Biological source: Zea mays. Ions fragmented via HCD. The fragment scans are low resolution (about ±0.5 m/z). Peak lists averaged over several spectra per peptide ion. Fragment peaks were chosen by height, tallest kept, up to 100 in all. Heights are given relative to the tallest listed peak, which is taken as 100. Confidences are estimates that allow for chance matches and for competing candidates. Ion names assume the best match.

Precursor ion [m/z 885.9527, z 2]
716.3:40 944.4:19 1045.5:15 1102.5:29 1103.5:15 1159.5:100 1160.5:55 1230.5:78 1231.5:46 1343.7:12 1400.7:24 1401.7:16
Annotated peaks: y7 (716.3) | y9 +LD (944.4) | y10 +T (1045.5) | y11 +G (1102.5) | y12 +G (1159.5) | y13 +A (1230.5) | y14 +L (1343.7) | y15 +G (1400.7) | y11 isotope (1103.5) | y12 isotope (1160.5) | y13 isotope (1231.5) | y15 isotope (1401.7)
Proposed peptide: AADLGLAGGTLDSTGAQPR
How sure: fairly confident
PTMs: none
Matched intensity: 100%
Backbone bonds with an ion: 8 of 18
Protein: Large ribosomal RNA subunit accumulation protein YCED homolog 1, chloroplastic (GRMZM2G433025, A0A1D6HQ92)
Order taken from the database: A1-L4, L11-D12, S13-R19